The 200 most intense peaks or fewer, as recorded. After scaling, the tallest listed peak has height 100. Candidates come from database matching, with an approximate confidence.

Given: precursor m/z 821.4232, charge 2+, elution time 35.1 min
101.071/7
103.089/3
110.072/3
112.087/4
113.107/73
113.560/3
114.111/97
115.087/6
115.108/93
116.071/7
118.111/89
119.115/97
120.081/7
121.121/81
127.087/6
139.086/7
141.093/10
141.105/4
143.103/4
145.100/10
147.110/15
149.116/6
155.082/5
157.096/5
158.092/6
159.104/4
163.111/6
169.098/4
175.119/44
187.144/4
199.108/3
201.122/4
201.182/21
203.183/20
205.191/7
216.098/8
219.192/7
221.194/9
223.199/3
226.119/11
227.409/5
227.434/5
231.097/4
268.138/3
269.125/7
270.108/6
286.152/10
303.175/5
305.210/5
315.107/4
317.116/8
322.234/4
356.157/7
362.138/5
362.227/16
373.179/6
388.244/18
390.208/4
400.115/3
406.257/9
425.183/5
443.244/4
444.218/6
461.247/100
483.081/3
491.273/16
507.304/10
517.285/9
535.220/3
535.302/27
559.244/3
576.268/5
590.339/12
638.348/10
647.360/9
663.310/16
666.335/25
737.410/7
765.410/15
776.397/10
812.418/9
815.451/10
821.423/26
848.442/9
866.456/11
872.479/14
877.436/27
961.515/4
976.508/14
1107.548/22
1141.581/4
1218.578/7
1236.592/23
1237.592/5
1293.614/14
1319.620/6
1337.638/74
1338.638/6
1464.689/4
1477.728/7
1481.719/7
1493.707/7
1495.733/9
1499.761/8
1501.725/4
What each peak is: 101.071 is imm(Q), 112.087 is imm(R-17), 113.107 is tag reporter, 114.111 is tag reporter, 115.108 is tag reporter, 118.111 is tag reporter, 119.115 is tag reporter, 121.121 is tag reporter, 158.092 is y1-17, 175.119 is y1, 201.122 is int(VT), 216.098 is int(SQ), 286.152 is y2-17, 303.175 is y2, 305.210 is tag ion, 373.179 is y3-17, 390.208 is y3, 406.257 is b1, 443.244 is y4-18, 444.218 is y4-17, 461.247 is y4, 507.304 is a2, 517.285 is b2-18, 535.302 is b2, 559.244 is y5-17, 576.268 is y5, 638.348 is a3, 663.310 is y6, 666.335 is b3, 765.410 is b4, 776.397 is y7, 812.418 is parent-18^2, 821.423 is parent^2, 848.442 is b5-18, 866.456 is b5, 877.436 is y8, 961.515 is b6-18, 976.508 is y9, 1107.548 is y10, 1218.578 is y11-18, 1236.592 is y11, 1237.592 is y11+i
Possible sequences:
1) (+304.21)-TEMVTISDASQR (0.99)
PTMs: an iTRAQ 8-plex tag on the N-terminus
Chemical formula: C60[13C]7H116N19[15N]O25S
Monoisotopic mass: 1640.8346 Da
Error: -1.7 ppm
Cleavages seen: 11 of 11
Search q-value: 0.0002
Measured neutral mass: 1640.832 Da
Residues whose order the peaks leave open: none

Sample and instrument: Sample organism: Capra hircus. Digestion enzyme: trypsin. Instrument of acquisition: Q Exactive HF.